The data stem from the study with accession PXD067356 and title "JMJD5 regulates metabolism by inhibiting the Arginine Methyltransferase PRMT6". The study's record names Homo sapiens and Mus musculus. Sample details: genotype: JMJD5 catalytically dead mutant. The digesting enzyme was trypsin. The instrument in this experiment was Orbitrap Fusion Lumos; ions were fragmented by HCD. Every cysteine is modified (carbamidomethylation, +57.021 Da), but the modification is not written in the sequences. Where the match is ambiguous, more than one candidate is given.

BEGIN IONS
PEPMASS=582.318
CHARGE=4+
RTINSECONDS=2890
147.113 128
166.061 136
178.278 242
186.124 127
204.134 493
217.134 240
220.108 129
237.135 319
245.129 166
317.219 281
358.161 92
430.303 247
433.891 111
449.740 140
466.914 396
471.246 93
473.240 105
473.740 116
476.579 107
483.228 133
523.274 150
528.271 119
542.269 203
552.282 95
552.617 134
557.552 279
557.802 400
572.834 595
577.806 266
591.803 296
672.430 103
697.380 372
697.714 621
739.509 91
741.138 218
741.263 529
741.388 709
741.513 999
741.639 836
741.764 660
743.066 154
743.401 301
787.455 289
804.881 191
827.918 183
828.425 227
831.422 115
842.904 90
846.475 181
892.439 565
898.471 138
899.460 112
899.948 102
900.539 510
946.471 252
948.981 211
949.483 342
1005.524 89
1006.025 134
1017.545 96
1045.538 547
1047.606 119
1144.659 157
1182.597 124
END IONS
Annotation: y1 +K = 147.113, y2 +G = 204.134, y3 +I = 317.219, y4 +L = 430.303, y6 +EI = 672.430, y7 +D = 787.455, y8 +L = 900.539, y9 +F = 1047.606, y10 +P = 1144.659, y10^2 = 572.834, y17^3 = 697.380, y18^3 +H = 743.066, y18^4 = 557.552, b2 +VH = 237.135, b7 = 898.471, b7^2 = 449.740, b8 +F = 1045.538, b8^2 = 523.274, b9 +H = 1182.597, b9^2 = 591.803, b13^2 = 827.918, b13^3 = 552.282, b14^2 +E = 892.439, b15^2 +I = 948.981, b16^2 +L = 1005.524, y2-H2O = 186.124, a8 = 1017.545, internal LDE = 358.161, internal LDEI = 471.246, internal PFLD = 473.240, b13^3 13C = 552.617, y18^4 13C = 557.802, y17^3 13C = 697.714, y18^3 13C = 743.401, b13^2 13C = 828.425, b15^2 13C = 949.483, b16^2 13C = 1006.025
Leading candidate: VHFRCVVFHPFLDEILIGK
Confidence: 0.99
PTMs: only the fixed ones | Molecular formula: C111H168N28O25S | Explained intensity: 55% | Bonds covered: 14 of 18 | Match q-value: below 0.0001 | Protein's organism: Homo sapiens | Measured neutral mass: 2325.243 Da | Order not shown by the fragments: F3-V7